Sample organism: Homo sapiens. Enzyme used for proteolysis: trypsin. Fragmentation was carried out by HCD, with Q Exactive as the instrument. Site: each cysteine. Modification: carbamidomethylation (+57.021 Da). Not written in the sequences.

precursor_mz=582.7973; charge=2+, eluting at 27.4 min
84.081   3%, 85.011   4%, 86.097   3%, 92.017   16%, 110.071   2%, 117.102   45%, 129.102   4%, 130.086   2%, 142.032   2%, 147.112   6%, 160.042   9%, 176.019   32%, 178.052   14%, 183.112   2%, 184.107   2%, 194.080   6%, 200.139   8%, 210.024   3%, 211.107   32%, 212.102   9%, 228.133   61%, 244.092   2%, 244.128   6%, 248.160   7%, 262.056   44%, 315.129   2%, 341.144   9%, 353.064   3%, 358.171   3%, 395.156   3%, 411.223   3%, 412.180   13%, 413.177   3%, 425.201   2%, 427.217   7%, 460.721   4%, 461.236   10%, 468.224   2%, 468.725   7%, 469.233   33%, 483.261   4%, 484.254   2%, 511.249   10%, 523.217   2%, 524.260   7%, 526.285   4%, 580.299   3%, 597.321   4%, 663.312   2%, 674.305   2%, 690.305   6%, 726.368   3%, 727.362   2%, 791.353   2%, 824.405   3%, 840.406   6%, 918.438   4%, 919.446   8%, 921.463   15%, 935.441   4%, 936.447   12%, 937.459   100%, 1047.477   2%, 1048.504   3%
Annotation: nothing assigned
Interpretation: not identified
Observed mass: 1163.580 Da